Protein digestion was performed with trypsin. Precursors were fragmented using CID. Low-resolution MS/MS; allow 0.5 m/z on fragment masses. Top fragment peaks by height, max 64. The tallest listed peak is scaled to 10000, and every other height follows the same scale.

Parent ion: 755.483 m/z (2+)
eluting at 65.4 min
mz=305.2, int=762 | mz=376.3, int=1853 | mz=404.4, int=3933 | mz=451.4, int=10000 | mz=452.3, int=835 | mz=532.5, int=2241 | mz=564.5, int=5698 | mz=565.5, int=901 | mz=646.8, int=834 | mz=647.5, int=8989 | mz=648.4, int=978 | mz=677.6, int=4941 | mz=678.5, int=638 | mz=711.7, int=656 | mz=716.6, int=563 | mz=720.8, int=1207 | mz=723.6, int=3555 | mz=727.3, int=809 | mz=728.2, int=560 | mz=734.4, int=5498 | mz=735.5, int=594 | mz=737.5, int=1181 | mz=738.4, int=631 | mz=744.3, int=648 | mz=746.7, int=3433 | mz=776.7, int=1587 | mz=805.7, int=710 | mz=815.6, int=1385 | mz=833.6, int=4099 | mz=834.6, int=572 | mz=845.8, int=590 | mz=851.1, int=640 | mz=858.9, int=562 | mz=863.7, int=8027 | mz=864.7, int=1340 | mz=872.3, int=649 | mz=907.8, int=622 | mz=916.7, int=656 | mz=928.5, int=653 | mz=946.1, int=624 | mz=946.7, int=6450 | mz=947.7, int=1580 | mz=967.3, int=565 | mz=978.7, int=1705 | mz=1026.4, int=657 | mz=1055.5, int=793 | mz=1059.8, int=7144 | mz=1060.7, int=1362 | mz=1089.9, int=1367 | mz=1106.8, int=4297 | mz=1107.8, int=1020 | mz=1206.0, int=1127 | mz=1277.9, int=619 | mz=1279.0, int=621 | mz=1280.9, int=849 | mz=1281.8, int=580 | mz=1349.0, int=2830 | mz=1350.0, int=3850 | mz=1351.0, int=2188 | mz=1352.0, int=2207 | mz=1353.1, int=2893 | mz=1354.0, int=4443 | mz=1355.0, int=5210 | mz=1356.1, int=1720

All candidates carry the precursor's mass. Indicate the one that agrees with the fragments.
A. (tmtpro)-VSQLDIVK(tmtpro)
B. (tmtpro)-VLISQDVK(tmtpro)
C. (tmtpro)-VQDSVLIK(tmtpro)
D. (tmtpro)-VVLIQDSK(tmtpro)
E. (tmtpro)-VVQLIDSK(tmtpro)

C - (tmtpro)-VQDSVLIK(tmtpro).

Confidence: very high
Annotation: 376.3 a1, 404.4 b1, 451.4 y1, 452.3 y1 isotope, 532.5 b2, 564.5 y2, 565.5 y2 isotope, 647.5 b3, 648.4 b3 isotope, 677.6 y3, 678.5 y3 isotope, 716.6 b4-H2O, 734.4 b4, 735.5 b4 isotope, 746.7 parent-H2O(2+), 776.7 y4, 805.7 a5, 815.6 b5-H2O, 833.6 b5, 834.6 b5 isotope, 845.8 y5-H2O, 863.7 y5, 864.7 y5 isotope, 946.7 b6, 947.7 b6 isotope, 978.7 y6, 1059.8 b7, 1060.7 b7 isotope, 1106.8 y7, 1107.8 y7 isotope